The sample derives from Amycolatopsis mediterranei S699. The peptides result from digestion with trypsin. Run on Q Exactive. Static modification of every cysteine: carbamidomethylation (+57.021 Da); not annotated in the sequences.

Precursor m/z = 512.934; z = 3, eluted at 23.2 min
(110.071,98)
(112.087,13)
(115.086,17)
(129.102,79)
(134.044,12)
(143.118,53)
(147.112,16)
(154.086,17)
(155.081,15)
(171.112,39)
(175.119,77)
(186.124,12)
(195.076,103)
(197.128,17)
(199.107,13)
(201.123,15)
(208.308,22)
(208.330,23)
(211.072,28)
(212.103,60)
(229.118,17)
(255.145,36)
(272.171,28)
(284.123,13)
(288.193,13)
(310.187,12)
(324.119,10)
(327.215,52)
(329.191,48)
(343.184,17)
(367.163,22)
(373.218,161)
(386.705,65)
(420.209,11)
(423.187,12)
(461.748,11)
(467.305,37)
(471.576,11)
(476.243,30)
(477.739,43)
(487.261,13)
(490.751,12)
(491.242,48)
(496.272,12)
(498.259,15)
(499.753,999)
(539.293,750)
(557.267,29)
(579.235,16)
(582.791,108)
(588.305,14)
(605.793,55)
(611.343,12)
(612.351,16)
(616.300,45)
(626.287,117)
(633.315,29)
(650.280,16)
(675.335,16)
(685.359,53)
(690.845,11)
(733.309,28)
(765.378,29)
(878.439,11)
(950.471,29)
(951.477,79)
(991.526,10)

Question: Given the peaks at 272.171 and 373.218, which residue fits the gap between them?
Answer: Measured gap 101.047 versus residue mass 101.048: a match to threonine (T).

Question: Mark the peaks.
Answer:
ion	m/z
y1	175.119
y2	272.171
y3	373.218
y5	616.300
y6++	386.705
y8++	499.753
y9++	557.267
y10++	605.793
b2	171.112
b3	327.215
b5	539.293
b10++	582.791
b11++	633.315
y2-NH3	255.145
y8-H2O++	490.751
y8-NH3++	491.242
y11-NH3++	675.335
b3-NH3	310.187
a2	143.118
internal-TP	199.107
internal-PERQD	626.287
immonium R-NH3	112.087

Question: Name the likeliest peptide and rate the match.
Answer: AVRPDPERQDTPR, confident, 99%